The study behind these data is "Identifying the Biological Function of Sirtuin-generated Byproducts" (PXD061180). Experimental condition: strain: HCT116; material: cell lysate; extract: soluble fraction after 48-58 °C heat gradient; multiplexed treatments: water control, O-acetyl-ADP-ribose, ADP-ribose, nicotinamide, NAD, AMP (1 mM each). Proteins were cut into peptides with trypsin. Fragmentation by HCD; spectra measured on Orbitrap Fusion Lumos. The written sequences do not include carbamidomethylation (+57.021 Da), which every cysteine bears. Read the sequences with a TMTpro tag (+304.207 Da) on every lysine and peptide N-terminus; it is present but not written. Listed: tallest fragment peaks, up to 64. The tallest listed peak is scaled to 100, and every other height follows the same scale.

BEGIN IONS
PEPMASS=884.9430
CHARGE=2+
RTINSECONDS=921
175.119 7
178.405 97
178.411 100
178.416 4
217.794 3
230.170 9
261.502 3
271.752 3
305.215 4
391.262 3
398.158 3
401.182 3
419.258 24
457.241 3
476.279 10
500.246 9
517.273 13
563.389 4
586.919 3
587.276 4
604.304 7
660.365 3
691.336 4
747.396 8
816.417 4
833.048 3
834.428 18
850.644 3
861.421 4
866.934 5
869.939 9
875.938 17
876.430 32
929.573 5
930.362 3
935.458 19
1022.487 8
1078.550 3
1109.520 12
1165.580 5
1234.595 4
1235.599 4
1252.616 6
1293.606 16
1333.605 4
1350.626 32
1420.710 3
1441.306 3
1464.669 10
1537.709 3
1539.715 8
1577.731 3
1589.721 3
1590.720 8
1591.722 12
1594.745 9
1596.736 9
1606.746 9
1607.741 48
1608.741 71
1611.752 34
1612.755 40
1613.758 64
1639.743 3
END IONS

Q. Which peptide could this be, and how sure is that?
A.
1. NGPSSSPFSSPASSR 0.99

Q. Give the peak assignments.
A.
mz,ion
175.119,y1
517.273,y5
604.304,y6
691.336,y7
935.458,y9
1022.487,y10
1109.520,y11
1293.606,y13
1350.626,y14
419.258,b1
476.279,b2
660.365,b4
747.396,b5
834.428,b6
1078.550,b8
1165.580,b9
1252.616,b10
1420.710,b12
500.246,y5-NH3
587.276,y6-NH3
1333.605,y14-NH3
816.417,b6-H2O
1234.595,b10-H2O
1577.731,b14-NH3
391.262,a1
875.938,p-H2O++
876.430,p-NH3++
305.215,tag ion
1235.599,b10-H2O iso1